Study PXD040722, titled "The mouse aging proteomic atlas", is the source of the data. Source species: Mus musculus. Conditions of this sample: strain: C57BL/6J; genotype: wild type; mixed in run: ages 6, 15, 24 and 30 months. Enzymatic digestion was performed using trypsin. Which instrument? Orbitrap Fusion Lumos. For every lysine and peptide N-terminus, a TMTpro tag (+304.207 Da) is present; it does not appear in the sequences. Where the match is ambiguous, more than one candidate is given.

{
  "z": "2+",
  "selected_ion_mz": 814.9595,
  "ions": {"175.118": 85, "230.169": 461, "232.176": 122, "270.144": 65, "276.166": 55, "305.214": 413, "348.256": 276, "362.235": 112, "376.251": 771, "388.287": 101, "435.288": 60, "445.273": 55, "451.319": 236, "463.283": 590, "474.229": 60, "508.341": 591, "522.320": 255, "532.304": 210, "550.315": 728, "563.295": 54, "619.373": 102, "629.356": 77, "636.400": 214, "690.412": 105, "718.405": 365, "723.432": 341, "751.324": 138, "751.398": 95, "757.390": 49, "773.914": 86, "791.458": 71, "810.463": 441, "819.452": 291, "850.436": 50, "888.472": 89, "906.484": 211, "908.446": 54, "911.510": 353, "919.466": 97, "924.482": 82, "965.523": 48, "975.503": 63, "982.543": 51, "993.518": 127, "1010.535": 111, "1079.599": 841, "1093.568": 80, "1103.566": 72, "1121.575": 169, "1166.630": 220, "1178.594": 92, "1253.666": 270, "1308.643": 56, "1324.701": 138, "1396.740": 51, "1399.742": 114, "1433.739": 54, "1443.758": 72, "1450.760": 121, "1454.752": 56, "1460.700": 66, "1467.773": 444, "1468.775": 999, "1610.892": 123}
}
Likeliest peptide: ASSPATSSQGK (prob. 99%)
Modifications: only the fixed ones | Formula: C56[13C]14H119N15[15N]4O24 | Monoisotopic mass: 1627.9026 Da | Precursor mass error: +1.1 ppm | Taxon: Mus musculus | Precursor neutral mass: 1627.904 Da
Marked peaks: 270.144 = internal PAT | 305.214 = tag ion | 348.256 = a1 | 376.251 = b1 | 435.288 = a2 | 445.273 = b2-H2O | 451.319 = y1 | 463.283 = b2 | 508.341 = y2 | 522.320 = a3 | 532.304 = b3-H2O | 550.315 = b3 | 619.373 = y3-NH3 | 629.356 = b4-H2O | 636.400 = y3 | 690.412 = a5 | 718.405 = b5 | 723.432 = y4 | 791.458 = a6 | 810.463 = y5 | 819.452 = b6 | 888.472 = b7-H2O | 906.484 = b7 | 911.510 = y6 | 965.523 = y7-NH3 | 975.503 = b8-H2O | 982.543 = y7 | 993.518 = b8 | 1079.599 = y8 | 1103.566 = b9-H2O | 1121.575 = b9 | 1166.630 = y9 | 1178.594 = b10 | 1253.666 = y10